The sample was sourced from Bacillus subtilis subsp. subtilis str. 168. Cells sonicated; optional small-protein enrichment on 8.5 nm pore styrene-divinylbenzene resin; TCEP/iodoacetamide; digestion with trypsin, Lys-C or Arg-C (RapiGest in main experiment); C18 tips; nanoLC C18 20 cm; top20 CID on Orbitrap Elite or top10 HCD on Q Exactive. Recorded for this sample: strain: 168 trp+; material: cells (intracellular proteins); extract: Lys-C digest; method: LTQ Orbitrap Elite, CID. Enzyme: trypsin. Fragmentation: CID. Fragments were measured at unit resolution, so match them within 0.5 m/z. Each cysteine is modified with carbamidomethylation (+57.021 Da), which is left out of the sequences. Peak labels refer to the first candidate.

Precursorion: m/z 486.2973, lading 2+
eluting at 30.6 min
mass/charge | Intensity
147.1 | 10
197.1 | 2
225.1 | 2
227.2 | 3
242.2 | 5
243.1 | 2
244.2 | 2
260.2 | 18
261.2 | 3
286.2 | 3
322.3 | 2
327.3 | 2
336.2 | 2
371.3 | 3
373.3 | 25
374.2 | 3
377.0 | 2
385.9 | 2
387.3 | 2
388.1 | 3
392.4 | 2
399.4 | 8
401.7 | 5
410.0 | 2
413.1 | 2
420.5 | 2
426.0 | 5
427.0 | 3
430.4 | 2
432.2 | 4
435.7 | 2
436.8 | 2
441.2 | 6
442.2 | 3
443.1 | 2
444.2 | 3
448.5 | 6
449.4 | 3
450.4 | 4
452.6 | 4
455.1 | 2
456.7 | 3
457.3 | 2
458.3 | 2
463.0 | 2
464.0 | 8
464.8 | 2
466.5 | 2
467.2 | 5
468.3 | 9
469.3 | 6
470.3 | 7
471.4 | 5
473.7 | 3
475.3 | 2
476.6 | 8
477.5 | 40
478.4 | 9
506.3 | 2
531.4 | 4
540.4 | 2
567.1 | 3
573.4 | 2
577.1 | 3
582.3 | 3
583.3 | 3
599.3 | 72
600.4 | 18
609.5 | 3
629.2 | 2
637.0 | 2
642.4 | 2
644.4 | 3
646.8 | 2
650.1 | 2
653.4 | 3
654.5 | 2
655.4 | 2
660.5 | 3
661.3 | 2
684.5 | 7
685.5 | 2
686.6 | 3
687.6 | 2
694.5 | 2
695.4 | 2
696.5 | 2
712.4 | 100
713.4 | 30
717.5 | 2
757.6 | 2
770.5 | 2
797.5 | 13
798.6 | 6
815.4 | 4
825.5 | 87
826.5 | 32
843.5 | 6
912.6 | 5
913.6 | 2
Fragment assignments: 147.1 y(1), 242.2 y(2)-H2O, 260.2 y(2), 286.2 b(2), 371.3 a(3), 373.3 y(3), 374.2 y(3) iso1, 470.3 b(4), 477.5 parent-H2O 2+, 573.4 y(5), 582.3 b(5)-NH3, 599.3 b(5), 600.4 b(5) iso1, 695.4 b(6)-NH3, 712.4 b(6), 713.4 b(6) iso1, 797.5 y(7)-H2O or a(7), 815.4 y(7), 825.5 b(7), 826.5 b(7) iso1
Peptide matches:
1) REIAEILK, 99%
Calculated monoisotopic mass: 970.5811 Da
Error: -1.1 ppm
Intensity explained: 65%
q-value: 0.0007
Protein match: Small ribosomal subunit protein uS8 (rpsH, P12879)
Residues: 34-41
Measured neutral mass: 970.580 Da
Order taken from the database: none